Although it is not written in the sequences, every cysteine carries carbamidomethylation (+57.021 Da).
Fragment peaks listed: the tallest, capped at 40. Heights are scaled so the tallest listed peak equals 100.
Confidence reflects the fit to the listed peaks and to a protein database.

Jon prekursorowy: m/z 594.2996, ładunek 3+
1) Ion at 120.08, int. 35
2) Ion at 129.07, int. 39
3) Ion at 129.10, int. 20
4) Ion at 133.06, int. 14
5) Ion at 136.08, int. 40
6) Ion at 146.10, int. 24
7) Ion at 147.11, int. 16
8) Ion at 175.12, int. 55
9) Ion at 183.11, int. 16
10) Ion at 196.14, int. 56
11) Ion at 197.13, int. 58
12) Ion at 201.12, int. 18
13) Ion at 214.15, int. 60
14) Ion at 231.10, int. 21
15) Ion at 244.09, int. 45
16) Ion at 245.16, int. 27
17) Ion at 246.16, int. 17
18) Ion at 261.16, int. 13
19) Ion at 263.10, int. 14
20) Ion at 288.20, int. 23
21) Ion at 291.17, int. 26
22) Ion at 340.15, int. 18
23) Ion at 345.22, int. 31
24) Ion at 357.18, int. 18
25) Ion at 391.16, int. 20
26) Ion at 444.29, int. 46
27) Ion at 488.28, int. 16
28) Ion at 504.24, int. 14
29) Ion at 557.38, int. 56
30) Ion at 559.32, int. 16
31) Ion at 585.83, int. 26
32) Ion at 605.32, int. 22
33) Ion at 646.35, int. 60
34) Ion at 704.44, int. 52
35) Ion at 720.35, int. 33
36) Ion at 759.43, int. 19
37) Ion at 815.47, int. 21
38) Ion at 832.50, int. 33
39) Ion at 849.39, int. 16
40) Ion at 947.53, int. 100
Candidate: (+26)-VFDKDGNGYISAAELR [35%]
Measured neutral mass: 1779.877 Da
Matched peaks:
1) Ion at 120.08, int. 35 = immonium F
2) Ion at 129.07, int. 39 = unknown
3) Ion at 129.10, int. 20 = unknown
4) Ion at 133.06, int. 14 = unknown
5) Ion at 136.08, int. 40 = immonium Y
6) Ion at 146.10, int. 24 = unknown
7) Ion at 147.11, int. 16 = unknown
8) Ion at 175.12, int. 55 = y(1)
9) Ion at 183.11, int. 16 = unknown
10) Ion at 196.14, int. 56 = unknown
11) Ion at 197.13, int. 58 = unknown
12) Ion at 201.12, int. 18 = unknown
13) Ion at 214.15, int. 60 = unknown
14) Ion at 231.10, int. 21 = unknown
15) Ion at 244.09, int. 45 = unknown
16) Ion at 245.16, int. 27 = a(2)
17) Ion at 246.16, int. 17 = unknown
18) Ion at 261.16, int. 13 = unknown
19) Ion at 263.10, int. 14 = unknown
20) Ion at 288.20, int. 23 = y(2)
21) Ion at 291.17, int. 26 = unknown
22) Ion at 340.15, int. 18 = unknown
23) Ion at 345.22, int. 31 = unknown
24) Ion at 357.18, int. 18 = unknown
25) Ion at 391.16, int. 20 = unknown
26) Ion at 444.29, int. 46 = unknown
27) Ion at 488.28, int. 16 = y(4)
28) Ion at 504.24, int. 14 = unknown
29) Ion at 557.38, int. 56 = unknown
30) Ion at 559.32, int. 16 = y(5)
31) Ion at 585.83, int. 26 = unknown
32) Ion at 605.32, int. 22 = unknown
33) Ion at 646.35, int. 60 = y(6)
34) Ion at 704.44, int. 52 = unknown
35) Ion at 720.35, int. 33 = unknown
36) Ion at 759.43, int. 19 = y(7)
37) Ion at 815.47, int. 21 = unknown
38) Ion at 832.50, int. 33 = unknown
39) Ion at 849.39, int. 16 = unknown
40) Ion at 947.53, int. 100 = unknown

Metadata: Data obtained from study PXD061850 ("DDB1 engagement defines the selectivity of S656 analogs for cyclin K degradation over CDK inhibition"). The sample was prepared from Homo sapiens. Sample details: strain: OCI-AML5; material: cells. The digest was prepared with trypsin. MS/MS on Q Exactive HF, fragmentation by HCD.